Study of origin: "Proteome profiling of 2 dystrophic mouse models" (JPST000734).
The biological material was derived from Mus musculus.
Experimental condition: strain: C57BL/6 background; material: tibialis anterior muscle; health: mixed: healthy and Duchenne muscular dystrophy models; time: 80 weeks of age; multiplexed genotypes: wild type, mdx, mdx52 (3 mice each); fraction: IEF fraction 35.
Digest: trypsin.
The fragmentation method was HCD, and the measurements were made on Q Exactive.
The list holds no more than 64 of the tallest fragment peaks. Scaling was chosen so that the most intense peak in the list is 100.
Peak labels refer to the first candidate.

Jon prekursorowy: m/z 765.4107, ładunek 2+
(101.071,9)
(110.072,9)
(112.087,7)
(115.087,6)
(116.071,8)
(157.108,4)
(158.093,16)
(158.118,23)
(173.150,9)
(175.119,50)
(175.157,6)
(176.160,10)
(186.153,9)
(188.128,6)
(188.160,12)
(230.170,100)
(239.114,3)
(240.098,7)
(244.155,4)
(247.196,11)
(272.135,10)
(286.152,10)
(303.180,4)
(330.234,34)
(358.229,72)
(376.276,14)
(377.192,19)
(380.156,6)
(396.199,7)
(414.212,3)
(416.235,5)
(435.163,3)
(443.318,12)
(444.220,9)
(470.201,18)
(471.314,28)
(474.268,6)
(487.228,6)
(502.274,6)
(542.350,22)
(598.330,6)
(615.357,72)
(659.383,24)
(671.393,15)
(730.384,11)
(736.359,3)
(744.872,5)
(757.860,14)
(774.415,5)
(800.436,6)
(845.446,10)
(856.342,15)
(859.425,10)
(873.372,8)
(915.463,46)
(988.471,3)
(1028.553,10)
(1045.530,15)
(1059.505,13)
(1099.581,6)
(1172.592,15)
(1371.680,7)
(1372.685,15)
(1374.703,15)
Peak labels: immonium Q at 101.071; immonium R-NH3 at 112.087; y(1)-H2O at 157.108; y(1)-NH3 at 158.093; y(1) at 175.119; whole tag at 230.170; y(2)-NH3 at 286.152; y(2) at 303.180; a(1) at 330.234; b(1) at 358.229; y(3)-NH3 at 414.212; a(2) at 443.318; b(2) at 471.314; y(4) at 502.274; b(3) at 542.350; y(5)-NH3 at 598.330; y(5) at 615.357; b(4) at 671.393; y(6) at 730.384; b(5) at 800.436; y(7) at 859.425; b(6) at 915.463; y(8) at 988.471; b(7) at 1028.553; y(9) at 1059.505; b(8) at 1099.581; y(10) at 1172.592
Interpretation: (+229.16)-QLAEEDLAQQR
Confidence: 99%
Mods: a TMT 6/10/11-plex tag on the N-terminus | Chemical formula: C61[13C]4H109N18[15N]O23 | Explained intensity: 62% | Bond coverage: 10 of 10 | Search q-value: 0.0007 | From protein: Plectin (Plec, Q9QXS1) | Residues: 2440-2450